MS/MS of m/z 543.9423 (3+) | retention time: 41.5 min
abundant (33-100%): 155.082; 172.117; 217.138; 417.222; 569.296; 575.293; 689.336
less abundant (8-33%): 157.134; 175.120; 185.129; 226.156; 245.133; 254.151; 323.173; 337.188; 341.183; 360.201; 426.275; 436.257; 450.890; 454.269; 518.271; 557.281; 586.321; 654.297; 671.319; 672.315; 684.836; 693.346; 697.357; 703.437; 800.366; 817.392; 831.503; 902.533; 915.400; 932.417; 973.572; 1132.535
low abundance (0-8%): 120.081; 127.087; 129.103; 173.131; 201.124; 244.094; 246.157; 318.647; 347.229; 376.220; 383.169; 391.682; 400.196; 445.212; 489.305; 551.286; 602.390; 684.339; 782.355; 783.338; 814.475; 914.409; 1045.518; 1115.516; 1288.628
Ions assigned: {"y1": 175.120, "y2": 246.157, "y3": 360.201, "y4": 417.222, "y5": 518.271, "y6": 575.293, "y7": 689.336, "y8": 817.392, "y9": 932.417, "y11": 1132.535, "y13": 1288.628, "y14++": 693.346, "b2": 245.133, "y4-NH3": 400.196, "y6-H2O": 557.281, "y7-H2O": 671.319, "y7-NH3": 672.315, "y8-NH3": 800.366, "y9-H2O": 914.409, "y9-NH3": 915.400, "y11-NH3": 1115.516, "y14-H2O++": 684.339, "y14-NH3++": 684.836, "a2": 217.138, "PG-CO internal": 127.087, "PG internal": 155.082, "SL-CO internal": 173.131, "SL internal": 201.124, "DQ internal": 244.094, "PGV internal": 254.151, "PGVS internal": 341.183, "PGVSL internal": 454.269, "PGVSLD internal": 569.296}
Leading candidate: MIPGVSLDQNGTGNAR (near certain)
PTMs: none
Elemental formula: C66H112N22O24S
Monoisotopic mass: 1628.7941 Da
Precursor mass error: +6.8 ppm
Matched intensity: 67%
Cleavages seen: 12 of 15
Protein match: MAP7 domain-containing protein 2 (MAP7D2, Q96T17)
Organism: Homo sapiens
Neutral mass: 1628.805 Da
Residues the ladder does not order: M1-I2, G4-V5, S6-L7

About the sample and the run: Species sampled: Homo sapiens. Fragmentation mode: HCD.